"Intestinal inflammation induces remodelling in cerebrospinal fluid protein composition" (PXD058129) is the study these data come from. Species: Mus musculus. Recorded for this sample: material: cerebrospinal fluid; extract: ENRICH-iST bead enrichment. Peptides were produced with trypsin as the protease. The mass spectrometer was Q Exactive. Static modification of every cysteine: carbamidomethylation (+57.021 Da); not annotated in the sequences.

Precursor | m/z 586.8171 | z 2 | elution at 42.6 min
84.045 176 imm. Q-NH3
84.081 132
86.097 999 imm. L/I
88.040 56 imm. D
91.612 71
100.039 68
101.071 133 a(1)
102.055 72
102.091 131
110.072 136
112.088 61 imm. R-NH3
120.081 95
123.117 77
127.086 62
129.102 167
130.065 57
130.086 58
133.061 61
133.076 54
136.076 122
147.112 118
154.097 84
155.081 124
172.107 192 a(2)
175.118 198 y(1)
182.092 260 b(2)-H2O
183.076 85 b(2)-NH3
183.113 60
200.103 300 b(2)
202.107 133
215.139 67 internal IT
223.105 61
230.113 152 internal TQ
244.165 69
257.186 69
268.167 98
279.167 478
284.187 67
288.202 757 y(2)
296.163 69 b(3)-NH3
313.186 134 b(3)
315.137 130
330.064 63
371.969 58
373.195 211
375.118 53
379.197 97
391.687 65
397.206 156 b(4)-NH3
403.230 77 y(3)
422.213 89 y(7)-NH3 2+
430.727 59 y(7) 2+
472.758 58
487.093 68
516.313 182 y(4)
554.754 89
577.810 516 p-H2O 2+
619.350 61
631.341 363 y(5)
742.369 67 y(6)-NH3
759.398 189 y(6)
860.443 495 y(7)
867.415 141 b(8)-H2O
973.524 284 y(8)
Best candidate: QAITQDLDLR, probability 99%
Modifications: none
Molecular formula: C49H85N15O18
Bonds covered: 8 of 9
From protein: Reelin (Reln, Q60841)
Position in protein: 2937-2946
Protein's organism: Mus musculus
Precursor neutral mass: 1171.620 Da